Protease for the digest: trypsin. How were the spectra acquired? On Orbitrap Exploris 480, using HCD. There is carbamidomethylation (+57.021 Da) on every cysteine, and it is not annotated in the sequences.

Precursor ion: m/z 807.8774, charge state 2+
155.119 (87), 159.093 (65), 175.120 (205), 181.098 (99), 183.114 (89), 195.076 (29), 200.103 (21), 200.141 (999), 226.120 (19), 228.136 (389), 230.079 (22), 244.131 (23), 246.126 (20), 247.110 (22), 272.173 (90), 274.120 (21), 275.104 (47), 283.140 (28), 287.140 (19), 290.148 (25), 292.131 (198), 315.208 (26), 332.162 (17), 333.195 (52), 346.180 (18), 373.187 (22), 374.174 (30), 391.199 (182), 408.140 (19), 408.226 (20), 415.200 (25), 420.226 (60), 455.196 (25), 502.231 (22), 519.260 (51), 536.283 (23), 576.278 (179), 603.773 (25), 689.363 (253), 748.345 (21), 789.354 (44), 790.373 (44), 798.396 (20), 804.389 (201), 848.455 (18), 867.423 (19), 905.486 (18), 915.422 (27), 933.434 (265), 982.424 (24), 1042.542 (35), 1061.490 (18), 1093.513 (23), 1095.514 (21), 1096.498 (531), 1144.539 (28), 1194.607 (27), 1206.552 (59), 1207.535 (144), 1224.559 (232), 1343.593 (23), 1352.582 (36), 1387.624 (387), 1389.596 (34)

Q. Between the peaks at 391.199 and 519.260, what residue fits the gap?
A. For a gap of 128.061, the match is glutamine (Q), with residue mass 128.059.

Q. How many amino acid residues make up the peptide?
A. Its length is 13 residues.

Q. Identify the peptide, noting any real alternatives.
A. NIYQYEDLGQTDR [near certain]

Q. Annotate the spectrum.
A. 175.12 [y1] | 200.14 [a2] | 228.14 [b2] | 290.15 [y2] | 292.13 [internal YQ] | 373.19 [b3-H2O] | 374.17 [b3-NH3] | 391.20 [b3] | 408.14 [internal YED] | 455.20 [internal YQY] | 502.23 [b4-NH3] | 519.26 [b4] | 576.28 [y5] | 603.77 [y10-H2O²⁺] | 689.36 [y6] | 804.39 [y7] | 915.42 [y8-H2O] | 933.43 [y8] | 1096.50 [b9] | 1206.55 [b10-H2O] | 1207.54 [b10-NH3] | 1224.56 [b10] | 1387.62 [y11]

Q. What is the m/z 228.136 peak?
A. At m/z 228.136: b2, corresponding to the first 2 residues (NI), charge 1+.

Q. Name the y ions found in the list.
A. y1, y2, y5, y6, y7, y8 and y11.

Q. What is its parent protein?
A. BTB domain-containing protein (A0A8R2HMS0), residues 468 to 480; it is shared, with other genes numbering 2.